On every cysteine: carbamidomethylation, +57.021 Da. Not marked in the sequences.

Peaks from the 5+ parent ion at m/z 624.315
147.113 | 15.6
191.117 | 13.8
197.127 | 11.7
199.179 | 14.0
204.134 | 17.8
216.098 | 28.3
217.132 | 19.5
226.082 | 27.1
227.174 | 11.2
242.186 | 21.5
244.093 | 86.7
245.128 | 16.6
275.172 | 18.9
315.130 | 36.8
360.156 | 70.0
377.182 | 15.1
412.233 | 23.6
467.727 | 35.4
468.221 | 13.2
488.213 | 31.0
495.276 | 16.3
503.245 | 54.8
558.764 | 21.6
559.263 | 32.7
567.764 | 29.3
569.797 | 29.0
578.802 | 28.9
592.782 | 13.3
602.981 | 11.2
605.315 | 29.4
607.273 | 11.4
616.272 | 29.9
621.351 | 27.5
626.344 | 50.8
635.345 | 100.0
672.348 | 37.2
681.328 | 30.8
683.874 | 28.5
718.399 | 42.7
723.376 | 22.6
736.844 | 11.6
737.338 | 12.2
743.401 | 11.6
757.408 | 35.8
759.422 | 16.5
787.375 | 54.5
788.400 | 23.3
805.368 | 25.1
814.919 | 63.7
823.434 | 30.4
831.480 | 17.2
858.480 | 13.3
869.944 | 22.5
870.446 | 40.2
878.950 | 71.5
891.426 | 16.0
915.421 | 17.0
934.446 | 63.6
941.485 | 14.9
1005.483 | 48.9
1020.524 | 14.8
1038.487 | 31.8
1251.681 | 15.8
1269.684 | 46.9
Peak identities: y1 147.113, y2 204.134, y3 275.172, y4 412.233, y5 559.263, y6 672.348, y7 787.375, y8 934.446, y8^2 467.727, y9 1005.483, y9^2 503.245, y10^2 567.764, y12^2 681.328, b2 242.186, b10^2 578.802, b11 1269.684, b11^2 635.345, b12^2 683.874, b13^2 757.408, b14^2 814.919, b15^2 878.950, y7-CH4SO 723.376, y8-CH4SO 870.446, y9-CH4SO 941.485, y10-H2O^2 558.764, y11-NH3^2 616.272, y13-NH3^2 736.844, b10-H2O^2 569.797, b11-H2O 1251.681, b11-H2O^2 626.344, b15-H2O^2 869.944, internal DQ-CO 216.098, internal PF-CO 217.132, internal DQ 244.093, internal PF 245.128, internal NEA 315.130, internal PFD 360.156, internal PFDQ 488.213
Candidates, best first:
1) IKVDEFVTHSLPFDQINEAFDLM(ox)HAGK - firm
Elemental formula: C141H213N35O43S | Backbone bonds with an ion: 17 of 26 | Measured neutral mass: 3116.539 Da | Order not shown by the fragments: I1-K2, V3-S10, I16-N17

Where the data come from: The sample material stems from Bos taurus. Experimental condition: material: testes parenchyma. Protein cleavage by trypsin. Instrument: Q Exactive (fragmentation by HCD).